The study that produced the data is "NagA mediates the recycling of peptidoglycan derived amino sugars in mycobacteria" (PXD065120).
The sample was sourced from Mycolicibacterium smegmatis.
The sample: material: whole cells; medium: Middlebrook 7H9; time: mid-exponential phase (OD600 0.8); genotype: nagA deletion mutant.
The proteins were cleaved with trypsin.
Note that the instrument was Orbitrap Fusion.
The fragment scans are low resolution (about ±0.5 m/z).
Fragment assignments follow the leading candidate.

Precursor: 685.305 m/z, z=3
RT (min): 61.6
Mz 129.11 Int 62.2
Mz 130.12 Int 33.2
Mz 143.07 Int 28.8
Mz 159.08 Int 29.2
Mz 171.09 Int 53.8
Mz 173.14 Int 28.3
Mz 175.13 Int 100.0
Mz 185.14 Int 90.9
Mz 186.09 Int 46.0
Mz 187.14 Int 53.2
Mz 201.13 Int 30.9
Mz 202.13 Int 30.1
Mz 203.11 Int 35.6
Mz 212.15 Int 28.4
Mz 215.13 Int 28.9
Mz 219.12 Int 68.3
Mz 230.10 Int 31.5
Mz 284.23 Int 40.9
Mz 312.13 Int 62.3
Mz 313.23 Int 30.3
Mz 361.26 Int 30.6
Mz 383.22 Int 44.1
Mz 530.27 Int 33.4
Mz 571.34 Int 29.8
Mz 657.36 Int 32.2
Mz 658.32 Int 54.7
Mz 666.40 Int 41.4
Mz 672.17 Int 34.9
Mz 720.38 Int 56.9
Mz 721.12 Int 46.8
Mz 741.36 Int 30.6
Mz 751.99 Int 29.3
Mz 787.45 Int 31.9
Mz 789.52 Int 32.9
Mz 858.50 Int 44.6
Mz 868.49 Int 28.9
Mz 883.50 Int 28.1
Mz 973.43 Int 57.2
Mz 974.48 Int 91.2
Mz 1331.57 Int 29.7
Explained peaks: y1 = 175.13, y2 = 312.13, b2 = 129.11, y8 = 973.43, y5 = 658.32, y7 = 858.50, y3 = 383.22, y11++ = 666.40, y4 = 530.27, y13++ = 789.52, y6 = 787.45, y11 = 1331.57, a3 = 215.13
Peptide matches:
* GANSFFVNDEDAEQFAHR, firm, 99%
Calculated mass: 2052.8926 Da
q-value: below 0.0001
Source protein: Hydrolase (MSMEG_6906, A0R7G7)
Protein positions: 250-267
Residues whose order the peaks leave open: G1-A2, N3-F5, F6-V7, N8-E10